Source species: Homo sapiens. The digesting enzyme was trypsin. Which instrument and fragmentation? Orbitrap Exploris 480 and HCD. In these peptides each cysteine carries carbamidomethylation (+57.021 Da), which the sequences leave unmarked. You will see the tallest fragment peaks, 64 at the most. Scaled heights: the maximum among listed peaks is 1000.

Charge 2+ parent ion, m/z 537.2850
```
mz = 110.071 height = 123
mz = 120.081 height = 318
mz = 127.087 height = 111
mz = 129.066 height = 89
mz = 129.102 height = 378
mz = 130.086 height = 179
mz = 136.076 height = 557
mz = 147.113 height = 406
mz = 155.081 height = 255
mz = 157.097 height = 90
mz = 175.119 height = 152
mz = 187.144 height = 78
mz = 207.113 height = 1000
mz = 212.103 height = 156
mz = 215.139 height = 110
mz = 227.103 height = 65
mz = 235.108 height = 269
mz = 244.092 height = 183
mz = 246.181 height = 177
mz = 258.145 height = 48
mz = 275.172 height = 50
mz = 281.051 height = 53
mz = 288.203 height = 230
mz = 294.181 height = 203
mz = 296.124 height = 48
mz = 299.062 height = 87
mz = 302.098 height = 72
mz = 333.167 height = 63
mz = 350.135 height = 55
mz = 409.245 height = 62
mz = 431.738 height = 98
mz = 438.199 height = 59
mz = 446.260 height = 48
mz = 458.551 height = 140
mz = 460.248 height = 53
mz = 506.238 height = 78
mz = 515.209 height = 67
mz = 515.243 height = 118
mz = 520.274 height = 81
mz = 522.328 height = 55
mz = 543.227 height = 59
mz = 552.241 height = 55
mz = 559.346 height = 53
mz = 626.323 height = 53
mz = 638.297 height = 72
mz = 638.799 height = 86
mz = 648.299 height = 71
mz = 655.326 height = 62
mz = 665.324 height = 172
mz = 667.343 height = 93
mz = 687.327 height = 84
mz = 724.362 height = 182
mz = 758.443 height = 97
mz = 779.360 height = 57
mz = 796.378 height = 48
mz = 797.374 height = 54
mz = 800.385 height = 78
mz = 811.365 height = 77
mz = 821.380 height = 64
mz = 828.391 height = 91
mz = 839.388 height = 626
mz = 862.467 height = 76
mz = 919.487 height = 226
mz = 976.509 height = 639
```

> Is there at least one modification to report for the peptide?
No reportable modification.

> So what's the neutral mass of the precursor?
(m/z − 1.00728) × 2 = 1072.555 Da.

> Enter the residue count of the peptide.
10 residues in total.

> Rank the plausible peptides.
PGGPENLYVK (confidence 99%)

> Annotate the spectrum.
127.087 a2; 129.102 y1-H2O; 130.086 y1-NH3; 136.076 imm(Y); 147.113 y1; 155.081 b2; 212.103 b3; 246.181 y2; 409.245 y3; 431.738 y7 2+; 438.199 b5; 460.248 y8 2+; 522.328 y4; 552.241 b6; 648.299 b7-NH3; 665.324 b7; 811.365 b8-NH3; 828.391 b8; 862.467 y7; 919.487 y8; 976.509 y9

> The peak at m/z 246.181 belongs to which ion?
The peak at m/z 246.181 is assigned to y2, which represents the last 2 residues (VK), charge 1+.